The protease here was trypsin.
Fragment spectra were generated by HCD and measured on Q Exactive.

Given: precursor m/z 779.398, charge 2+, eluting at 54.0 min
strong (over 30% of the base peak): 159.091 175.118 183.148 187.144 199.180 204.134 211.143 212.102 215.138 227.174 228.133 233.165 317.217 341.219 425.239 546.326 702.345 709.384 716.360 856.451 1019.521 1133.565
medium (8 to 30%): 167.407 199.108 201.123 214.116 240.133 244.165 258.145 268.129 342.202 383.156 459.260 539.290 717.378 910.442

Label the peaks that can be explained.
204.13 = y_2, 317.22 = y_3, 546.33 = y_5, 709.38 = y_6, 856.45 = y_7, 1019.52 = y_8, 1133.57 = y_9, 425.24 = b_4, 539.29 = b_5, 702.35 = b_6, 199.18 = LL-CO internal, 201.12 = SL internal, 227.17 = LL internal, 228.13 = LN internal, 341.22 = LLN internal

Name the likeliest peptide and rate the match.
[Gln->pyro-Glu]-QSLLNYFYTQIGK [almost certain]

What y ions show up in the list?
y2, y3, y5, y6, y7, y8 and y9.

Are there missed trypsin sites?
None were missed.

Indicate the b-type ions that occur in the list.
b4, b5 and b6.

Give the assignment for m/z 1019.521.
The ion at m/z 1019.521 is y_8, corresponding to the last 8 residues (YFYTQIGK), charge 1+.